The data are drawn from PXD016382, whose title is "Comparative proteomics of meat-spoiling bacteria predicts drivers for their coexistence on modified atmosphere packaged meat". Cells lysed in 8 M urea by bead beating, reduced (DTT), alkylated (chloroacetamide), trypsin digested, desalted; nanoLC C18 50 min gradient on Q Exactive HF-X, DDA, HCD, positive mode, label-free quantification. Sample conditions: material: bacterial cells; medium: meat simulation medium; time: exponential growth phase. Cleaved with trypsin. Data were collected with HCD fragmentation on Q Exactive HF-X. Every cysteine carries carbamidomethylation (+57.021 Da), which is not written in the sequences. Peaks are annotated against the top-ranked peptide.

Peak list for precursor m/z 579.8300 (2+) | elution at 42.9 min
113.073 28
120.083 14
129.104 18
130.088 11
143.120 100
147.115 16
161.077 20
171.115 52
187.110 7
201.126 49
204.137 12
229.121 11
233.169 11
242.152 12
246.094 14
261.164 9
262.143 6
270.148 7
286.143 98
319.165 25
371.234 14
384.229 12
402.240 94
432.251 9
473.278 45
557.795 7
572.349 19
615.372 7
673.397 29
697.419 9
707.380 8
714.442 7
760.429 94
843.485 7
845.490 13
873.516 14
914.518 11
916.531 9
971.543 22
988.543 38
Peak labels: 147.115 y1 | 204.137 y2 | 402.240 y4 | 473.278 y5 | 572.349 y6 | 673.397 y7 | 760.429 y8 | 873.516 y9 | 988.543 y10 | 171.115 b2 | 286.143 b3 | 129.104 y1-H2O | 130.088 y1-NH3 | 187.110 y2-NH3 | 384.229 y4-H2O | 143.120 a2 | 201.126 internal-IS | 229.121 internal-ID | 270.148 internal-APT
Rank 1: GIDISTVAPTGK 0.99
Monoisotopic mass: 1157.6292 Da; Precursor mass error: +14.0 ppm; Bond coverage: 9 of 11; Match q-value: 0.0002; Taxon: Carnobacterium maltaromaticum; Precursor neutral mass: 1157.645 Da; Order not shown by the fragments: G1-I2, P9-T10